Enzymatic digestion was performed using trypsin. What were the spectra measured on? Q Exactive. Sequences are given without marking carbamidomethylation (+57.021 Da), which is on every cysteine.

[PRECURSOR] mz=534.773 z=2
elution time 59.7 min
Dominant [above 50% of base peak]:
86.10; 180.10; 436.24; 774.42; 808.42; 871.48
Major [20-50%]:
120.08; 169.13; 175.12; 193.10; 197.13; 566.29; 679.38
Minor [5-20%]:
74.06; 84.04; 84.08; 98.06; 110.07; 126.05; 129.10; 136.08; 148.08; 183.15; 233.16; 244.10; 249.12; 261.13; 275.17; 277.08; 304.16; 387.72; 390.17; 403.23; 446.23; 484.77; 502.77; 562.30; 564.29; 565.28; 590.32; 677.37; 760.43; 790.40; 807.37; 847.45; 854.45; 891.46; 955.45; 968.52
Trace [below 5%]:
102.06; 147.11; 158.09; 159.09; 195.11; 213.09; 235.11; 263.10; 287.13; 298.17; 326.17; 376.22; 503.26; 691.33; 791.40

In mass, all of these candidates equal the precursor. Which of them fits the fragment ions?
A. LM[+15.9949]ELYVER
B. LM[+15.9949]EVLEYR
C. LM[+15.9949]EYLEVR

Choose A, LM[+15.9949]ELYVER.

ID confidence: 0.99
Annotated peaks: 84.04 imm E-H2O, 86.10 imm L/I, 102.06 imm E, 136.08 imm Y, 158.09 y1-NH3, 175.12 y1, 197.13 b2-CH4SO, 261.13 b2, 287.13 y2-NH3, 304.16 y2, 326.17 b3-CH4SO, 376.22 internal LYV, 390.17 b3, 403.23 y3, 502.77 parent-CH4SO++, 566.29 y4, 679.38 y5, 790.40 y6-H2O, 791.40 y6-NH3, 808.42 y6, 891.46 y7-CH4SO, 955.45 y7